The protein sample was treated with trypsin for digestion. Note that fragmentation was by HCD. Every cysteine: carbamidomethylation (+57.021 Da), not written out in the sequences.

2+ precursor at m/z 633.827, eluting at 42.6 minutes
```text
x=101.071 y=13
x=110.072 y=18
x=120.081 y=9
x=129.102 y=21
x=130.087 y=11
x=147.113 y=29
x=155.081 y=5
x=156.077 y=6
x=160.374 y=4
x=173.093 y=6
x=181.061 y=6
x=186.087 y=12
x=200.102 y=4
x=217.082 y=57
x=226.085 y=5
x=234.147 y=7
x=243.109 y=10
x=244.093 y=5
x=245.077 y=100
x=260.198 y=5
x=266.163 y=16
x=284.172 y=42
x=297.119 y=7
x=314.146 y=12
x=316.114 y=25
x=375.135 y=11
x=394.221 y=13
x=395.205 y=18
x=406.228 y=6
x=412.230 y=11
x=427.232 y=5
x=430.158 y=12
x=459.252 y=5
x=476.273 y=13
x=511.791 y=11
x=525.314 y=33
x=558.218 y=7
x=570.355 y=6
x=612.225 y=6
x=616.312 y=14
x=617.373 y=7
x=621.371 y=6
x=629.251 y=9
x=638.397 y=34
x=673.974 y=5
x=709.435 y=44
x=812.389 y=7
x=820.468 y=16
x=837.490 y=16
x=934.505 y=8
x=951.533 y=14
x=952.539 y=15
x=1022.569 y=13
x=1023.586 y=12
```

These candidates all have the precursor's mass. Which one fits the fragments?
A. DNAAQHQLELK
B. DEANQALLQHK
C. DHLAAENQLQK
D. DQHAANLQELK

Which one? B, DEANQALLQHK.

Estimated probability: 0.99
Peak labels: 101.071 -> imm Q | 110.072 -> imm H | 129.102 -> y(1)-H2O | 130.087 -> y(1)-NH3 | 147.113 -> y(1) | 186.087 -> int(AN) | 200.102 -> int(QA) | 217.082 -> a(2) | 243.109 -> int(NQ) | 245.077 -> b(2) | 266.163 -> y(2)-H2O | 284.172 -> y(2) | 314.146 -> int(ANQ) | 316.114 -> b(3) | 394.221 -> y(3)-H2O | 395.205 -> y(3)-NH3 | 412.230 -> y(3) | 427.232 -> int(NQAL) | 430.158 -> b(4) | 476.273 -> y(8)^2 | 511.791 -> y(9)^2 | 525.314 -> y(4) | 558.218 -> b(5) | 612.225 -> b(6)-NH3 | 621.371 -> y(5)-NH3 | 629.251 -> b(6) | 638.397 -> y(5) | 709.435 -> y(6) | 820.468 -> y(7)-NH3 | 837.490 -> y(7) | 934.505 -> y(8)-NH3 | 951.533 -> y(8) | 952.539 -> y(8) iso1 | 1022.569 -> y(9)